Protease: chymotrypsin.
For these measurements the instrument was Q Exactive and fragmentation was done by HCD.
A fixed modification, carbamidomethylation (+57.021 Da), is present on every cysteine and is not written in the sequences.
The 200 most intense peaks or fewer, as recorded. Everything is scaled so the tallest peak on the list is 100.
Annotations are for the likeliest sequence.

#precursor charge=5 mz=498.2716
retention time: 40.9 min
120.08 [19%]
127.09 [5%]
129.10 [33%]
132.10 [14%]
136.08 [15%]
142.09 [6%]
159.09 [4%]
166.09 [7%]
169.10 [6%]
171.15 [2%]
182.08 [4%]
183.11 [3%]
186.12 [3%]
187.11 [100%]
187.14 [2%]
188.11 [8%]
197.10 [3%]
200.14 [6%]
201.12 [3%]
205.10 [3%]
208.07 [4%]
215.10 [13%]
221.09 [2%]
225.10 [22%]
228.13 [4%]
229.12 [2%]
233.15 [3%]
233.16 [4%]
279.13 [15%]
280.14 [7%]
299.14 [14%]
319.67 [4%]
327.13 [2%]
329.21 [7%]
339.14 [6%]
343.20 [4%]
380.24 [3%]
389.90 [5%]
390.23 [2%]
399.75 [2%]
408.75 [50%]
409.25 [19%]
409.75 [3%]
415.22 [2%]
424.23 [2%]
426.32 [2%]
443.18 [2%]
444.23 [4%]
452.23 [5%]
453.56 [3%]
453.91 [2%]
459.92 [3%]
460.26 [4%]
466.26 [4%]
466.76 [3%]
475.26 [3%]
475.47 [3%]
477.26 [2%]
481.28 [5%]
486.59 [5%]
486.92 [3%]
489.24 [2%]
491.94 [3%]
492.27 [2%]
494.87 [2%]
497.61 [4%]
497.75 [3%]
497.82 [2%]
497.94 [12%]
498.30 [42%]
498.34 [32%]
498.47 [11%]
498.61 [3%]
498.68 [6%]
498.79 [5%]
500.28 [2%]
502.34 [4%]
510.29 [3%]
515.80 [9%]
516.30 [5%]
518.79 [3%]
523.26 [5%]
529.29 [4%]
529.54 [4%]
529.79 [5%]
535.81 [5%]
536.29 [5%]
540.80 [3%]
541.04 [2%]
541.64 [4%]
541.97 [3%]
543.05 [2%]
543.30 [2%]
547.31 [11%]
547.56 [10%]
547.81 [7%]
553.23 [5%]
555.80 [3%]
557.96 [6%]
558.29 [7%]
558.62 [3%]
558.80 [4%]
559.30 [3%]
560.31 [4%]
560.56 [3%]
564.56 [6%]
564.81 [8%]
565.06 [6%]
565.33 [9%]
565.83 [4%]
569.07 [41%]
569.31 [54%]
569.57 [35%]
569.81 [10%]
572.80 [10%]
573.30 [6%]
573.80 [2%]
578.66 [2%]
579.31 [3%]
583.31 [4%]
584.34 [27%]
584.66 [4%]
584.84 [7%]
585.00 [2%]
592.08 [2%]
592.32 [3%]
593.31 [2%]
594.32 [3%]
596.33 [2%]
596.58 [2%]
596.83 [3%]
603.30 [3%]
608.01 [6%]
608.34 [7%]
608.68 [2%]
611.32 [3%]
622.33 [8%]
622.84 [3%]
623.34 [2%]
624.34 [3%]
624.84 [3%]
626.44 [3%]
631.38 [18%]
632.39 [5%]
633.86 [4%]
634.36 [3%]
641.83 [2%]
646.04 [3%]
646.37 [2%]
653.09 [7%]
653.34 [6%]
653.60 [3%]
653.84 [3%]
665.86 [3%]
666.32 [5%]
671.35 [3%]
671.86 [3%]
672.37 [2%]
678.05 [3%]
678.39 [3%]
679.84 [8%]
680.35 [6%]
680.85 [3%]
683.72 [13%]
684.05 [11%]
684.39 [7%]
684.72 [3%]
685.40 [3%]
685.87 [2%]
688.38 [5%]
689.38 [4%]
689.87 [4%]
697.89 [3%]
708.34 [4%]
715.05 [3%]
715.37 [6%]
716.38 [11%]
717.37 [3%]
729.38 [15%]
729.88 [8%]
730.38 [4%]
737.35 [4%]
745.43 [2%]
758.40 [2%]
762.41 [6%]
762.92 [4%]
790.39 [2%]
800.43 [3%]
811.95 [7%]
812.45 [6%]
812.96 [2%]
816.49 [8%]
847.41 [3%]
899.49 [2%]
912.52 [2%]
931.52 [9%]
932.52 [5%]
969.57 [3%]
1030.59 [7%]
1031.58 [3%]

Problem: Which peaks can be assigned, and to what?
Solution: 132.10 = y1, 502.34 = y4, 631.38 = y5, 380.24 = y6^2+, 816.49 = y7, 408.75 = y7^2+, 931.52 = y8, 466.26 = y8^2+, 1030.59 = y9, 515.80 = y9^2+, 565.33 = y10^2+, 633.86 = y11^2+, 697.89 = y12^2+, 762.41 = y13^2+, 811.95 = y14^2+, 541.64 = y14^3+, 608.01 = y16^3+, 683.72 = y18^3+, 475.26 = y21^5+, 215.10 = b2, 553.23 = b5, 666.32 = b6, 737.35 = b7, 611.32 = b11^2+, 679.84 = b12^2+, 453.56 = b12^3+, 729.38 = b13^2+, 486.59 = b13^3+, 557.96 = b15^3+, 399.75 = y7-H2O^2+, 424.23 = b8-H2O^2+, 187.11 = a2, 494.87 = precursor-NH3^5+, 186.12 = internal GK, 197.10 = internal SH-CO, 200.14 = internal AK, 201.12 = internal VE-CO, 225.10 = internal SH, 228.13 = internal NI, 229.12 = internal VE, 339.14 = internal SHN, 452.23 = internal SHNI, 500.28 = internal ERTL, 188.11 = a2 isotope, 409.25 = y7^2+ isotope, 409.75 = y7^2+ 2nd isotope, 466.76 = y8^2+ isotope, 475.47 = y21^5+ isotope, 486.92 = b13^3+ isotope, 516.30 = y9^2+ isotope, 541.97 = y14^3+ isotope, 558.29 = b15^3+ isotope, 558.62 = b15^3+ 2nd isotope, 565.83 = y10^2+ isotope, 608.34 = y16^3+ isotope, 608.68 = y16^3+ 2nd isotope, 632.39 = y5 isotope, 634.36 = y11^2+ isotope, 680.35 = b12^2+ isotope, 680.85 = b12^2+ 2nd isotope, 684.05 = y18^3+ isotope, 684.39 = y18^3+ 2nd isotope, 684.72 = y18^3+ 3rd isotope, 729.88 = b13^2+ isotope, 730.38 = b13^2+ 2nd isotope, 762.92 = y13^2+ isotope, 812.45 = y14^2+ isotope, 932.52 = y8 isotope

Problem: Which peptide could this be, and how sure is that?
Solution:
- DVSHNIAKVEQHVVDGKERTLL (confidence 99%)